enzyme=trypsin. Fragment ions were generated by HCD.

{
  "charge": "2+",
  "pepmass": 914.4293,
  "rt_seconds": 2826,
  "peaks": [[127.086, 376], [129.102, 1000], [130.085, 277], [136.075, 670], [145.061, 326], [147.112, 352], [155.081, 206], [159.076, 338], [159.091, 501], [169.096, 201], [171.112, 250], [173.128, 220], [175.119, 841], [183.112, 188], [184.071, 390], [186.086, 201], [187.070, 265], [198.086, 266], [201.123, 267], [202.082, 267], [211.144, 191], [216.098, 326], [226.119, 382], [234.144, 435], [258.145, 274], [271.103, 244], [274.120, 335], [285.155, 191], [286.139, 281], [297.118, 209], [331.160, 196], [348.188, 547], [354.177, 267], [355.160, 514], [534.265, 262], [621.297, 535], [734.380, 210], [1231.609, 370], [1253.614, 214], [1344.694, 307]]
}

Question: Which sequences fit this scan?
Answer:
- GSGSASQGEVSFLSWNSK (0.99)

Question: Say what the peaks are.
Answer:
129.102,y1-18
130.085,y1-17
145.061,b2
147.112,y1
159.091,immonium W
184.071,b3-18
198.086,int GSA-18
202.082,b3
216.098,int GSA
234.144,y2
271.103,b4-18
286.139,int GEV
331.160,y3-17
348.188,y3
534.265,y4
621.297,y5
734.380,y6
1253.614,y11

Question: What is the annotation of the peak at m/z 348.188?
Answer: The peak at m/z 348.188 belongs to y3, i.e. the last 3 residues (NSK), charge 1+.

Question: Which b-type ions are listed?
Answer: b2 and b3.

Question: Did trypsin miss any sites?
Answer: There are none.

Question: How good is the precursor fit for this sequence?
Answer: m/z (calc) = 914.4290; error = +0.3 ppm.